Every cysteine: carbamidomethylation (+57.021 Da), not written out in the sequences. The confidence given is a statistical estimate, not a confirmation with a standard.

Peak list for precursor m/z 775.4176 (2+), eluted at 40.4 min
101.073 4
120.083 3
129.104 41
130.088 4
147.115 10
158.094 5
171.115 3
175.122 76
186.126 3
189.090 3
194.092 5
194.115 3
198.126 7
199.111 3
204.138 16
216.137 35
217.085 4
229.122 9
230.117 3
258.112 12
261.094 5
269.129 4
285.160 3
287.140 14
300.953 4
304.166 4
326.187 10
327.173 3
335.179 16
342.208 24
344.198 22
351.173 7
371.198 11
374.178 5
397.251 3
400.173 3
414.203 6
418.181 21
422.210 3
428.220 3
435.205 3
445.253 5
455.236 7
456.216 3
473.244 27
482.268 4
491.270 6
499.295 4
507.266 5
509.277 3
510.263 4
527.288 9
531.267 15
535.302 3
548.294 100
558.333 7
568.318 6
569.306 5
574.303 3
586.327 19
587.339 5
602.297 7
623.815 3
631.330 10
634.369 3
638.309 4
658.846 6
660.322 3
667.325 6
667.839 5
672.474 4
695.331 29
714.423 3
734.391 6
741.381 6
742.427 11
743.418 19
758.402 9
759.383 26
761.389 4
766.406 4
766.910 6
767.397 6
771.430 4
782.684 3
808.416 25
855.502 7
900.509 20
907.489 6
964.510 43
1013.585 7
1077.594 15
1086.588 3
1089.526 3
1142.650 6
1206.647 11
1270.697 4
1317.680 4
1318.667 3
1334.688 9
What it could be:
- SKQEIGVIGM[+15.9949]GVMGK - 0.75
- SKQEIGVIGMGVM[+15.9949]GK - 0.20
The site of the modification is ambiguous.
Protein's organism: Brochothrix thermosphacta | Observed mass: 1548.821 Da
Peak annotations, taking the likeliest candidate: 101.073 [imm Q] | 129.104 [y1-18] | 130.088 [y1-17] | 147.115 [y1] | 186.126 [y2-18] | 198.126 [b2-18] | 199.111 [b2-17] | 204.138 [y2] | 216.137 [b2] | 326.187 [b3-18] | 327.173 [b3-17] | 335.179 [y3] | 344.198 [b3] | 371.198 [int QEI] | 428.220 [int QEIG] | 455.236 [b4-18] | 456.216 [b4-17] | 473.244 [b4] | 491.270 [y5] | 499.295 [int KQEI] | 558.333 [a5] | 568.318 [b5-18] | 569.306 [b5-17] | 586.327 [b5] | 631.330 [y7-64] | 638.309 [y6] | 658.846 [y13-18(2+)] | 695.331 [y7] | 714.423 [a7] | 742.427 [b7] | 743.418 [precursor-64(2+)] | 766.406 [precursor-18(2+)] | 766.910 [precursor-17(2+)] | 808.416 [y8] | 855.502 [b8] | 900.509 [y10-64] | 907.489 [y9] | 964.510 [y10] | 1077.594 [y11] | 1206.647 [y12] | 1270.697 [y13-64] | 1317.680 [y13-17] | 1334.688 [y13]

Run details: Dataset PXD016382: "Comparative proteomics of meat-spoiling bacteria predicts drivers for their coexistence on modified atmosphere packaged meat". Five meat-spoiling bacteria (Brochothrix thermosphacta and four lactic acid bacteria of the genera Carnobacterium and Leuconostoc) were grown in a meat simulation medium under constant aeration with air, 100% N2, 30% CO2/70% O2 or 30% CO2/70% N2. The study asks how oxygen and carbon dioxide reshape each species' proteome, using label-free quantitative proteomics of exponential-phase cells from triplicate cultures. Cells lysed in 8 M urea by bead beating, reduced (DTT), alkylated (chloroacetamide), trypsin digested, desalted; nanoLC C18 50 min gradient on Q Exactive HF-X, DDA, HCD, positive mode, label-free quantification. Sample conditions: material: bacterial cells; medium: meat simulation medium; time: exponential growth phase. Cleaved with trypsin. The instrument was Q Exactive HF-X, and the fragmentation method was HCD.